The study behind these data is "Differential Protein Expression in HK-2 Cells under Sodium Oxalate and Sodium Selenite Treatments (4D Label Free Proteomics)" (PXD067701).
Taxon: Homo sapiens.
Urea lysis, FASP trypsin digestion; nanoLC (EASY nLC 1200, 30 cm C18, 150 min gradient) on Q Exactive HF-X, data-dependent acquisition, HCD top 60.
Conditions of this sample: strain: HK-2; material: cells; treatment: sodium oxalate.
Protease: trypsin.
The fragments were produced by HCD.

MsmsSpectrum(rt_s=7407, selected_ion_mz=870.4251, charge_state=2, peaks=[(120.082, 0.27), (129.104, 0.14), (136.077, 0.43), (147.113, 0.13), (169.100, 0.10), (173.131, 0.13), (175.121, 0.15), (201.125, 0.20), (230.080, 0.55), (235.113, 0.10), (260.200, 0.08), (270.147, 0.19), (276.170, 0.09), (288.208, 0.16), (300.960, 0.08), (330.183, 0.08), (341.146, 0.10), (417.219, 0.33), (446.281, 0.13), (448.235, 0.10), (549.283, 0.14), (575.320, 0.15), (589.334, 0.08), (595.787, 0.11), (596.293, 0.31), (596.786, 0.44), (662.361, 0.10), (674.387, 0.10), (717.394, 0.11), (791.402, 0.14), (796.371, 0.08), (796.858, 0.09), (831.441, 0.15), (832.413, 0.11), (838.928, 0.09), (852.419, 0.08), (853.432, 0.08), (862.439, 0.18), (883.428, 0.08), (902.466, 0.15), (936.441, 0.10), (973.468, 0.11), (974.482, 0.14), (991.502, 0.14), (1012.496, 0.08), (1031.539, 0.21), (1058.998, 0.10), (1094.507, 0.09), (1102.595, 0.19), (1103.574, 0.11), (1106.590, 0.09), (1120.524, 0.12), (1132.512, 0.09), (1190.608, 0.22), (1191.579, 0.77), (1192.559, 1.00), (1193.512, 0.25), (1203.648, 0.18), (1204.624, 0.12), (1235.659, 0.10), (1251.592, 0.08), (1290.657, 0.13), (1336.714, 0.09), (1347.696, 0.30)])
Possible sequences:
* DNYGSTAEDIVEWLK (confidence 0.99)
PTMs: none; Chemical formula: C77H114N18O28; Calculated mass: 1738.8050 Da; Precursor mass error: +17.6 ppm; Share of listed intensity explained: 24%; Observed mass: 1738.836 Da
What each peak is:
* 129.104 = y1-H2O
* 136.077 = Imm-Y
* 147.113 = y1
* 230.080 = b2
* 260.200 = y2
* 446.281 = y3
* 575.320 = y4
* 674.387 = y5
* 1031.539 = y8
* 1102.595 = y9
* 1203.648 = y10
* 1290.657 = y11
* 1347.696 = y12